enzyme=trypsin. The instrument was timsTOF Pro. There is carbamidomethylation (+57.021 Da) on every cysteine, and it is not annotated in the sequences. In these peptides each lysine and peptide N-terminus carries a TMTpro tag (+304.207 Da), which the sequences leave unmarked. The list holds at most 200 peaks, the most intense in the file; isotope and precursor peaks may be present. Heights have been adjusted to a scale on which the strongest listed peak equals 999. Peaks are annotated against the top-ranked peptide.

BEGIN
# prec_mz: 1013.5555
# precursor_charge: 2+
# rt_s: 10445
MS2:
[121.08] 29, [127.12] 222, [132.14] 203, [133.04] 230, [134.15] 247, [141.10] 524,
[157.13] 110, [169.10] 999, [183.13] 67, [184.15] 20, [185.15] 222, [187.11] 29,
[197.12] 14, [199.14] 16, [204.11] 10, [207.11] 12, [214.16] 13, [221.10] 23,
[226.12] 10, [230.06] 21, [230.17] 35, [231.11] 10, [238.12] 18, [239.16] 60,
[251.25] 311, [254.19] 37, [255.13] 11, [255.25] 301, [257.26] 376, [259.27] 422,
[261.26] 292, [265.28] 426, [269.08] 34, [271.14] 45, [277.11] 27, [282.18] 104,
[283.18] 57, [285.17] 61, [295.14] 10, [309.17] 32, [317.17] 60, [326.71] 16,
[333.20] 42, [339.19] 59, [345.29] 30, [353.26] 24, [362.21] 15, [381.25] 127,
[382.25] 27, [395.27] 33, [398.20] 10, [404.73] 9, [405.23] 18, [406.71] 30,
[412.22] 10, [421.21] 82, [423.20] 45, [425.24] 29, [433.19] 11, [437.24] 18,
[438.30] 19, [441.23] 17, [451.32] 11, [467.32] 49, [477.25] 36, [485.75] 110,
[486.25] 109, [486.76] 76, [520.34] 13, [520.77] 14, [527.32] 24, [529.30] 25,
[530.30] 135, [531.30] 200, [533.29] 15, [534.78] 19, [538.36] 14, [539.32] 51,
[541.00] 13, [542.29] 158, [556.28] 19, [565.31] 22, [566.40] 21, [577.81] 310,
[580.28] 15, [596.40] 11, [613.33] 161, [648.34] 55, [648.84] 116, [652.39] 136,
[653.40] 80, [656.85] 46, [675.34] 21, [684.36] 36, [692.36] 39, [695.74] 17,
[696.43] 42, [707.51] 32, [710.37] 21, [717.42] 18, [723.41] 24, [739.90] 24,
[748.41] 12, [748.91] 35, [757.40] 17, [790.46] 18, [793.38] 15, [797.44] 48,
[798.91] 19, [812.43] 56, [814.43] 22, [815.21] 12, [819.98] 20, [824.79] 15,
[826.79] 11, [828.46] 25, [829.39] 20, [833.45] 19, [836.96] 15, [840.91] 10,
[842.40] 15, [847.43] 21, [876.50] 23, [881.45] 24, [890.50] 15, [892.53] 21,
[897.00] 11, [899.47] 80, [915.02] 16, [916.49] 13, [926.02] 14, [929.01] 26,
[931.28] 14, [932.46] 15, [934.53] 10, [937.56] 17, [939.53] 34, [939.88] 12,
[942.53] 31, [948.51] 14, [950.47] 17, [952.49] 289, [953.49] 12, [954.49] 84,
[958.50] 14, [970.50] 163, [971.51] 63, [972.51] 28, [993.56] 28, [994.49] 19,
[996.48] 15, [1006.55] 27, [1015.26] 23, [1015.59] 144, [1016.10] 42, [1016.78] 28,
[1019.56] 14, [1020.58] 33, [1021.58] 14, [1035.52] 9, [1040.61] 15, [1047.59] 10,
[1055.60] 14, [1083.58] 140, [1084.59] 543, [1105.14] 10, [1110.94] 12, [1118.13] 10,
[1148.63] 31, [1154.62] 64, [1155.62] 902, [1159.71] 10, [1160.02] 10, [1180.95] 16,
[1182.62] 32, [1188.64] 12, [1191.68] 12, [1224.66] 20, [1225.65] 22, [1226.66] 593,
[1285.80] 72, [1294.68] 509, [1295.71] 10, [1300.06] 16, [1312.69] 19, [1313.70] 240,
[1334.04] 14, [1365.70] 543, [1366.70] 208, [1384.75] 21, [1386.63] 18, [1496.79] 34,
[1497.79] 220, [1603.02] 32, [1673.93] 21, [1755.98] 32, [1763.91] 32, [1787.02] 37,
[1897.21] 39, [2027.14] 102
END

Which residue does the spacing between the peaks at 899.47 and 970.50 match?
A residue mass of 71.04, that of alanine (A), matches the observed gap of 71.03.

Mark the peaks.
127.12,tag reporter
132.14,tag reporter
134.15,tag reporter
362.21,y3
530.30,y5
539.32,b2
652.39,b3
653.40,b3 iso1
812.43,b4
881.45,b5-18
899.47,b5
952.49,b6-18
970.50,b6
971.51,b6 iso1
972.51,b6 iso2
1083.58,b7
1154.62,b8
1225.65,b9
1294.68,b10-18
1312.69,b10
1365.70,b11-18
1366.70,b11-18 iso1
1496.79,b12

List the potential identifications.
YAICSALAASALPALVM - high, 99%